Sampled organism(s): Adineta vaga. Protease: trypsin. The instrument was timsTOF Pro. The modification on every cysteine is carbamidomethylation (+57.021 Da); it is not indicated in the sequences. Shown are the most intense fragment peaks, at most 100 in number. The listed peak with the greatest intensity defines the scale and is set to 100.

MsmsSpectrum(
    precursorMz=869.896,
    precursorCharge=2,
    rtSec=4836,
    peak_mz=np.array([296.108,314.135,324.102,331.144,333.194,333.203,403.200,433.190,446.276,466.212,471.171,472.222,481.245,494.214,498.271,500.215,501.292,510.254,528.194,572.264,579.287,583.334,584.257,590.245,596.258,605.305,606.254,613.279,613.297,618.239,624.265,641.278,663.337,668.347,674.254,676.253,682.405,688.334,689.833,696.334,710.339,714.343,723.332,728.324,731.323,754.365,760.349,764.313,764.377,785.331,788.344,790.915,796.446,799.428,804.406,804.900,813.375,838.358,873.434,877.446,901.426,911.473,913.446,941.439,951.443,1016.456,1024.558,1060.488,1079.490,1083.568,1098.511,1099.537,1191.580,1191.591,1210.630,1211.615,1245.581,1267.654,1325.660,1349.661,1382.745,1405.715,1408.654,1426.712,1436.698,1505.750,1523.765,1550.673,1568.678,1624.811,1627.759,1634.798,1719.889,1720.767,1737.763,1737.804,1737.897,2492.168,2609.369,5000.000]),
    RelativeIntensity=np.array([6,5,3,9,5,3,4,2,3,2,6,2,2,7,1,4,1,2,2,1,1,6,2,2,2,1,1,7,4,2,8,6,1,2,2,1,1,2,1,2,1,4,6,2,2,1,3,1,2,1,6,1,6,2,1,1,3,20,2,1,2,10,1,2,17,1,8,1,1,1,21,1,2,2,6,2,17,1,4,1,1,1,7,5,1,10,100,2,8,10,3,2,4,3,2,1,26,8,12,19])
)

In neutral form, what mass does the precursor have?
The m/z less the proton mass (1.00728), all multiplied by 2, is 1737.777 Da.

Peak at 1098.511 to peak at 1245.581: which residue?
Measured gap 147.070 versus residue mass 147.068: a match to phenylalanine (F).

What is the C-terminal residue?
It is lysine (K).

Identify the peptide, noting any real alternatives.
GICYFFLDVECSTK - 0.99

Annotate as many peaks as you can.
331.144 = b3+, 466.212 = a4+, 471.171 = int(CYF), 494.214 = b4+, 584.257 = int(ICYF), 606.254 = y5-H2O+, 613.279 = a5+, 618.239 = int(CYFF), 624.265 = y5+, 641.278 = b5+, 723.332 = y6+, 760.349 = a6+, 788.344 = b6+, 838.358 = y7+, 873.434 = a7+, 901.426 = b7+, 951.443 = y8+, 1016.456 = b8+, 1098.511 = y9+, 1245.581 = y10+, 1408.654 = y11+, 1550.673 = y12-H2O+, 1568.678 = y12+

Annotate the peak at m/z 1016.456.
At m/z 1016.456 the ion is b8+, which denotes the first 8 residues (GICYFFLD), charge 1+.

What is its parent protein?
Peptidase M20 dimerisation domain-containing protein (BJG266_LOCUS3302, A0A816B6L8, Adineta steineri), residues 215 to 228; the same sequence is also encoded elsewhere (other genes: 3).

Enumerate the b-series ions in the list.
b3, b4, b5, b6, b7 and b8.

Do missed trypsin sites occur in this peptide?
The peptide contains none.